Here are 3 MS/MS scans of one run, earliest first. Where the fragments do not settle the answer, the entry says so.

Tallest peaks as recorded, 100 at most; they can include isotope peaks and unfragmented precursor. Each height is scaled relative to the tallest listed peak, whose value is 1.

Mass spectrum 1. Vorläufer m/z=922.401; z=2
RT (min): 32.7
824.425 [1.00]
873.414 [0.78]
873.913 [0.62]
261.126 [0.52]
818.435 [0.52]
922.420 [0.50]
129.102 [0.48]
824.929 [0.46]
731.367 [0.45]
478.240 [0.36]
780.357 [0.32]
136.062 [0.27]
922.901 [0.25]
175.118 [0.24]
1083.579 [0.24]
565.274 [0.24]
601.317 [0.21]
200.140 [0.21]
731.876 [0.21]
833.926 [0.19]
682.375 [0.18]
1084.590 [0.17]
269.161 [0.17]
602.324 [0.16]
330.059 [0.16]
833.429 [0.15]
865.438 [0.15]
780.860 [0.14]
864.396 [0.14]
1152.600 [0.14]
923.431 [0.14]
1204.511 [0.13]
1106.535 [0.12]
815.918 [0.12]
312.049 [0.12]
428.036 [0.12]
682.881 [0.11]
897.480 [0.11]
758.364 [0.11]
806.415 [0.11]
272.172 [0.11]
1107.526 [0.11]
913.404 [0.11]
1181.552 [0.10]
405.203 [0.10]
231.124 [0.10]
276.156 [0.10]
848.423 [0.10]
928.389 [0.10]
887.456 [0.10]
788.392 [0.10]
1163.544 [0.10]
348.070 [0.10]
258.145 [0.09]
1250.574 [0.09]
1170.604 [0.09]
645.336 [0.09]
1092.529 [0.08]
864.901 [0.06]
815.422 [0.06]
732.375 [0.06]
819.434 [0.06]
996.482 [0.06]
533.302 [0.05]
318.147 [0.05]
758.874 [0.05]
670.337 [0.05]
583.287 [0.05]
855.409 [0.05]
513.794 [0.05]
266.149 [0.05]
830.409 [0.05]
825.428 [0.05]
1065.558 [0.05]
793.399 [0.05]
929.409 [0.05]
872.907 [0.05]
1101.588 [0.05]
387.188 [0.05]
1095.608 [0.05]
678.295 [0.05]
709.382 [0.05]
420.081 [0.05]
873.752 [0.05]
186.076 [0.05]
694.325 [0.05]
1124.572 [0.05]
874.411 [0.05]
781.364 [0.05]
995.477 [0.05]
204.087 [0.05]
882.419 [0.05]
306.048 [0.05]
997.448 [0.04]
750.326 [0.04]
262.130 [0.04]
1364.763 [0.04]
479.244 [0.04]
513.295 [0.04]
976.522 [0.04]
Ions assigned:
ion	m/z
p-H3PO4²⁺	873.414
p-H3PO4²⁺ isotope	873.913
y7	818.435
b4-H2O	478.240
y1	175.118
y10-H3PO4	1083.579
b5-H3PO4	565.274
y10-H3PO4 isotope	1084.590
y13-H3PO4²⁺	758.364
y10	1181.552
y3	405.203
b8-H3PO4	928.389
y8-H3PO4	887.456
y10-H2O	1163.544
y11-H3PO4	1250.574
y7 isotope	819.434
y4	533.302
y12-H3PO4²⁺	694.325
p-H3PO4²⁺ 2nd isotope	874.411
b4-H2O isotope	479.244
Rank 1: TEKHS[+79.9663]PVS[+79.9663]PSTKTER (prob. 85%); or T[+79.9663]EKHSPVS[+79.9663]PSTKTER (prob. 10%)
PTMs: phosphorylation on S5 and phosphorylation on S8 | Elemental formula: C70H120N22O32P2

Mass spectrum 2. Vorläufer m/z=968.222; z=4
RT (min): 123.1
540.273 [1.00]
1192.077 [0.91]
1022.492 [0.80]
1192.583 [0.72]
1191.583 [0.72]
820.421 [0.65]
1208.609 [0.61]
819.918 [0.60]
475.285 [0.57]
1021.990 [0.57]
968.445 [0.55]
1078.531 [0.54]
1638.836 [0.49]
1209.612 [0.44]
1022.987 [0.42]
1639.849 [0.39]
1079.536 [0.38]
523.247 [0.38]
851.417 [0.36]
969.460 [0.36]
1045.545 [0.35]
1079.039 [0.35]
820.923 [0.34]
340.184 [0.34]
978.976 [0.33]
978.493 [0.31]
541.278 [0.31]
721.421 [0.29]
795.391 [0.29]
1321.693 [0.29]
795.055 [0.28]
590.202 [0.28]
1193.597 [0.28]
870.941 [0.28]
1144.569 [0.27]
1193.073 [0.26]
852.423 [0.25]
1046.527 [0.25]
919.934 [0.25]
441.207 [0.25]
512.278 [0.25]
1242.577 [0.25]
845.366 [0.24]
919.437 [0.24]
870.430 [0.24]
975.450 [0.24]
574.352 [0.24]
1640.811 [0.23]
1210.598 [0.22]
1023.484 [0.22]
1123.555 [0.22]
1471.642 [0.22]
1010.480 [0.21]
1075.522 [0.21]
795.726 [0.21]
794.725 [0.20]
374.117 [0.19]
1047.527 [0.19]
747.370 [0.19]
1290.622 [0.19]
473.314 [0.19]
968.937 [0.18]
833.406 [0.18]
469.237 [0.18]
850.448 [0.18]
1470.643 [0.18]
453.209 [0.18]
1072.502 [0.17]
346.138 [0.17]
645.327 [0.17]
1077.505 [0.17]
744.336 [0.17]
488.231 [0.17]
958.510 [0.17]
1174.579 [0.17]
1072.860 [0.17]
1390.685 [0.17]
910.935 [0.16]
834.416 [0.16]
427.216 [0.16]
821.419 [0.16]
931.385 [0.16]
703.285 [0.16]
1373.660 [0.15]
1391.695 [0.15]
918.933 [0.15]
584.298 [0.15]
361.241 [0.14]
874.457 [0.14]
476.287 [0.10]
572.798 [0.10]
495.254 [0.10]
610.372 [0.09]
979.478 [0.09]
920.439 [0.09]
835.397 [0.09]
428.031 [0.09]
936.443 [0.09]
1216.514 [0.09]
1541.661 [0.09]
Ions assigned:
ion	m/z
b6	540.273
y21²⁺ isotope	1192.077
y18²⁺ isotope	1022.492
y21²⁺ 2nd isotope	1192.583
y21²⁺	1191.583
y14²⁺ isotope	820.421
y10	1208.609
y14²⁺	819.918
y18²⁺	1021.990
y19²⁺	1078.531
y14	1638.836
y10 isotope	1209.612
y18²⁺ 2nd isotope	1022.987
y14 isotope	1639.849
y19²⁺ 2nd isotope	1079.536
b6-NH3	523.247
y9	1045.545
y19²⁺ isotope	1079.039
y14²⁺ 2nd isotope	820.923
int PEI	340.184
y17²⁺	978.493
b6 isotope	541.278
y21³⁺ 2nd isotope	795.391
y11	1321.693
y21³⁺ isotope	795.055
b5	441.207
a6	512.278
y15²⁺	870.430
y18²⁺ 3rd isotope	1023.484
b12	1123.555
b15-NH3	1471.642
b11	1010.480
y21³⁺ 3rd isotope	795.726
y21³⁺	794.725
b8-H2O	747.370
y23²⁺	1290.622
y4	473.314
int PSANV	469.237
b15-H2O	1470.643
y8	958.510
b15-H3PO4	1390.685
int PEIS	427.216
y14²⁺ 3rd isotope	821.419
b15-H3PO4 isotope	1391.695
int PQSSAI	584.298
y5	610.372
b9-NH3	835.397
Rank 1: APSANVPQSSAIS[+79.9663]PTPEISSETPGYIYSSNFHAVKR (prob. 65%); or APSANVPQSSAISPT[+79.9663]PEISSETPGYIYSSNFHAVKR (prob. 25%)

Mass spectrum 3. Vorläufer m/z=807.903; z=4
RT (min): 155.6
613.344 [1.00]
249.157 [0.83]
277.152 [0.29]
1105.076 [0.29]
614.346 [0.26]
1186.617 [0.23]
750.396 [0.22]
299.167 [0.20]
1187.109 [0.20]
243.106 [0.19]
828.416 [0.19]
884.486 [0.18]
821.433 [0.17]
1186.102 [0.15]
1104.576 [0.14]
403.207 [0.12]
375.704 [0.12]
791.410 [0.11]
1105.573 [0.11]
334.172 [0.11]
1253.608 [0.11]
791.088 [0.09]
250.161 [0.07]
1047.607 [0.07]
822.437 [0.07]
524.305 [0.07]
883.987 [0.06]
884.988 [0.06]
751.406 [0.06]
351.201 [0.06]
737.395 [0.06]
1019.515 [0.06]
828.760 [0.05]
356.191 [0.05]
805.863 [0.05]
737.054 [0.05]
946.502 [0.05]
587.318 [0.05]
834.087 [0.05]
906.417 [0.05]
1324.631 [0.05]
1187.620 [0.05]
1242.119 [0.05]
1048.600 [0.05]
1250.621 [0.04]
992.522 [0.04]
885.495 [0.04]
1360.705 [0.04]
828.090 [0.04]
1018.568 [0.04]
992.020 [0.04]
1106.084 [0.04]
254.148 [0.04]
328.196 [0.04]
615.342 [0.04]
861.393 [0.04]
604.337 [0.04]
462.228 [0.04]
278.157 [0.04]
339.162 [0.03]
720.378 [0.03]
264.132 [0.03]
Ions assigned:
ion	m/z
y5	613.344
a2	249.157
b2	277.152
y20-H3PO4²⁺ isotope	1105.076
y5 isotope	614.346
y6	750.396
int LGQ	299.167
int GQG	243.106
y7	821.433
y21-H3PO4²⁺	1186.102
y20-H3PO4²⁺	1104.576
y3	403.207
y6²⁺	375.704
y20-H3PO4²⁺ 2nd isotope	1105.573
b3	334.172
a2 isotope	250.161
y9	1047.607
y7 isotope	822.437
y9²⁺	524.305
y15²⁺	883.987
y6 isotope	751.406
int LGQG	356.191
b8-NH3	906.417
y17²⁺ isotope	992.522
y17²⁺	992.020
y20-H3PO4²⁺ 3rd isotope	1106.084
b4	462.228
b2 isotope	278.157
Rank 1: YLGQGLQYGS[+79.9663]VTDLRHPTDLLAHPLPMR (prob. 85%)
PTMs: phosphorylation on S10 | Elemental formula: C141H223N40O43PS

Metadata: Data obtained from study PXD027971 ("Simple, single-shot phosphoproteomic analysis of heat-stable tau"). Species listed for the study: Macaca mulatta and Rattus norvegicus. Sample conditions: material: dorsolateral prefrontal cortex; time: 25.3 years of age; age group: aged; extract: heat-stable fraction, TiO2 phosphopeptide enrichment. The proteins were cleaved with trypsin. Acquired on Q Exactive.